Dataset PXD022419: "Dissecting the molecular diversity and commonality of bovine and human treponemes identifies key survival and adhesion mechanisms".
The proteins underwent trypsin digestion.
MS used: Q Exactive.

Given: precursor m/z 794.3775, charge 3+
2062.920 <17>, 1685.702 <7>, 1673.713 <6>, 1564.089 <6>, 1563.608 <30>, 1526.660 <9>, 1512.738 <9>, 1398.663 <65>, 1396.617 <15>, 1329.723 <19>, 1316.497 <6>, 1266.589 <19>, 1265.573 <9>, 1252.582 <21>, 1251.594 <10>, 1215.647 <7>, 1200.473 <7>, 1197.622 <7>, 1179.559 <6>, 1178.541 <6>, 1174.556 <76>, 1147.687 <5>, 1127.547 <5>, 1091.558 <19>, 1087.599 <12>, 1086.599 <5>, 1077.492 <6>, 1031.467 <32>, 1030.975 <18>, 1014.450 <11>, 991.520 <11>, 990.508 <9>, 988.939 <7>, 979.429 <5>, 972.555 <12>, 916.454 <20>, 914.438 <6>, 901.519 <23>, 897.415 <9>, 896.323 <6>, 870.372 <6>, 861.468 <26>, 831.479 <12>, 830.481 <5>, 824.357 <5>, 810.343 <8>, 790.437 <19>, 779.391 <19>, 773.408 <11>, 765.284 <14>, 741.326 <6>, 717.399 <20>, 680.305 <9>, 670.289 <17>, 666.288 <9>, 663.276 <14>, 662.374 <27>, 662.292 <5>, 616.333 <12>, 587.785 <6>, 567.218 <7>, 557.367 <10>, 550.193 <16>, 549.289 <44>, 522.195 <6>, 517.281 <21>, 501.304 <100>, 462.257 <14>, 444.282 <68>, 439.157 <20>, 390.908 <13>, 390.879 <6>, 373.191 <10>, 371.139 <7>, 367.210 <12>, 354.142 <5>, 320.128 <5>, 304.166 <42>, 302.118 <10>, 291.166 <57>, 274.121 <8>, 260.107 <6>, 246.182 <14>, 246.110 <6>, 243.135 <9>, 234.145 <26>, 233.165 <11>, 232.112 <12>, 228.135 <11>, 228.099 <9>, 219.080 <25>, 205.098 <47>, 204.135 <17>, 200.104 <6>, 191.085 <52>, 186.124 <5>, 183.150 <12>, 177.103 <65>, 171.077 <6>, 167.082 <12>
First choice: GFVQDDAHIFC[Carbamidomethyl]TEAQISSEVK
Estimated probability: 99%
PTMs: carbamidomethylation on C11 | Monoisotopic mass: 2380.1005 Da | Bond coverage: 13 of 20 | Precursor neutral mass: 2380.111 Da | Residues whose order the peaks leave open: G1-F2, Q4-H8, S18-E19, V20-K21
Peaks accounted for:
177.103: a2
1398.663: y12
205.098: b2
549.289: y5
304.166: b3
662.374: y6
861.468: y8
439.157: DDAH internal
1091.558: y10
790.437: y7
1030.975: y18-NH3²⁺
246.182: y2
462.257: y4
773.408: y7-NH3
1251.594: y11
990.508: y9
870.372: b8
Probable co-eluting peptide: QMLENAALC[Carbamidomethyl]LPISK/2 at m/z 794.42, with y2 234.145, b2 260.107, b3 373.191, y4 444.282, y5 557.367, y6 717.399, y7 830.481, y8 901.519, y9 972.555, b9 1031.467, y10 1086.599, y11 1215.647